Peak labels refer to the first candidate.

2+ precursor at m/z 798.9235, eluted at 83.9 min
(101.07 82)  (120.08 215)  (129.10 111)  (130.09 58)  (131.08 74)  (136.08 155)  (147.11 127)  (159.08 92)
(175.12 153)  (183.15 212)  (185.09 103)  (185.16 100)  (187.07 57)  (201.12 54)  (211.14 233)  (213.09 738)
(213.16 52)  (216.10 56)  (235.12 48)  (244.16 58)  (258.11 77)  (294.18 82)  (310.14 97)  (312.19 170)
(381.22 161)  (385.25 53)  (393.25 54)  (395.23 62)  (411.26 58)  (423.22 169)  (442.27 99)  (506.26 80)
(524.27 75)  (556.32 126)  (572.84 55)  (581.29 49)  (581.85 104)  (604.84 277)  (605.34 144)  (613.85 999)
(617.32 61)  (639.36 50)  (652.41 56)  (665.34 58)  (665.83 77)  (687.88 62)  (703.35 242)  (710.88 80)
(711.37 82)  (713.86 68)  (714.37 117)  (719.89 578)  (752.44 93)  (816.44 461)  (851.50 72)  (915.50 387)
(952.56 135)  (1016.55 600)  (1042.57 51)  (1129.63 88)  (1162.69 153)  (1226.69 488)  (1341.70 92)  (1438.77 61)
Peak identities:
131.08 → a2
159.08 → b2
175.12 → y1
183.15 → internal PL-CO
185.09 → internal PD-CO
185.16 → internal VI-CO
201.12 → internal TV
211.14 → internal PL
213.09 → internal PD
213.16 → internal VI
294.18 → internal PLT-H2O
310.14 → internal PDP
312.19 → internal PLT
385.25 → y3
411.26 → internal PLTV
423.22 → internal PDPL
442.27 → y4
524.27 → internal PDPLT
556.32 → y5
581.29 → b6
581.85 → y11-CH4SO++
604.84 → y11-H2O++
605.34 → y11-NH3++
613.85 → y11++
687.88 → y13-CH4SO++
703.35 → y6
710.88 → y13-H2O++
711.37 → y13-NH3++
719.89 → y13++
752.44 → y7-CH4SO
816.44 → y7
851.50 → y8-CH4SO
915.50 → y8
952.56 → y9-CH4SO
1016.55 → y9
1129.63 → y10
1162.69 → y11-CH4SO
1226.69 → y11
1438.77 → y13
Match: SAPDPLTVIM[Oxidation]NGPIR
Conf.: confident, 99%
PTMs: oxidation on M10
Formula: C69H117N19O22S
Explained intensity: 79%
Bonds covered: 11 of 14
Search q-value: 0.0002
Residues the ladder does not order: S1-A2, P3-D4, P13-I14

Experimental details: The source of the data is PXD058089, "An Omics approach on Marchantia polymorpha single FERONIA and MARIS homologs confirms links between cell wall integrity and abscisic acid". Taxon: Marchantia polymorpha. Sample conditions: run type: fraction series; material: thallus with rhizoids; pooled conditions: Tak-1, Tak-2, Mpfer-1, Mpmri-1; extract: strong cation exchange fractionation; fraction: SCX fraction 5. The protease here was trypsin. Mass spectrometer: Q Exactive Plus. Fragmentation method: HCD.